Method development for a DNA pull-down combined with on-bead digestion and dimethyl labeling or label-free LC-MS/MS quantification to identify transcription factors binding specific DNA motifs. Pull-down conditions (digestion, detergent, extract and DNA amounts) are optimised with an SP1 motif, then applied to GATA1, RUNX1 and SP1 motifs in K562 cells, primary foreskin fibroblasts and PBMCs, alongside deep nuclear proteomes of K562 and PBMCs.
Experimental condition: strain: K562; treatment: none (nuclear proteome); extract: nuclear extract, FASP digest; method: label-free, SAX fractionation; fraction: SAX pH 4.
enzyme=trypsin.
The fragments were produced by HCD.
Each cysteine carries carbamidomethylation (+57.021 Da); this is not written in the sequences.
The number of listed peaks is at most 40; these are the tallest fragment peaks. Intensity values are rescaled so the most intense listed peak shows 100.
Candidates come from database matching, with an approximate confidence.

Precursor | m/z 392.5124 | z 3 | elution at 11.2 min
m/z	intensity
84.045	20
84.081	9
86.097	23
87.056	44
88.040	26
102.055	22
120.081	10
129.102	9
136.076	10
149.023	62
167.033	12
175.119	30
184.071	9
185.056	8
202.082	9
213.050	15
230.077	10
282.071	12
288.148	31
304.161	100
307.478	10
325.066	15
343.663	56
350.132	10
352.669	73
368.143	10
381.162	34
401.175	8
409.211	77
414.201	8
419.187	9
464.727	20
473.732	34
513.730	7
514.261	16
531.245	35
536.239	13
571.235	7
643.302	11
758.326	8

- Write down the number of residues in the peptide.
  Its length is 9 residues.

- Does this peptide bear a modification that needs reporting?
  No modification to report.

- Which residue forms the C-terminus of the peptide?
  Arginine [R].

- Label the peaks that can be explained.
  - 84.045: imm E-H2O
- 86.097: imm L/I
- 87.056: a1
- 88.040: imm D
- 102.055: imm E
- 175.119: y1
- 202.082: a2
- 213.050: b2-NH3
- 230.077: b2
- 288.148: y4 2+
- 304.161: y2
- 343.663: y5-H2O 2+
- 352.669: y5 2+
- 401.175: y3-H2O
- 409.211: y6 2+
- 419.187: y3
- 464.727: y7-H2O 2+
- 473.732: y7 2+
- 514.261: int. LERD
- 531.245: y8 2+

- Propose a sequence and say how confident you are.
  NDELERDER [0.99]

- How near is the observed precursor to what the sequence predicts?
  A theoretical m/z of 392.5144 puts the error at -5.2 ppm.

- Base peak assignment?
  It is y2 at m/z 304.161: the last 2 residues (ER), charge 1+.

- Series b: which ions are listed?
  b2.

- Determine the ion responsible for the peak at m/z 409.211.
  m/z 409.211 is assigned as y6 2+, that is, the last 6 residues (LERDER), charge 2+.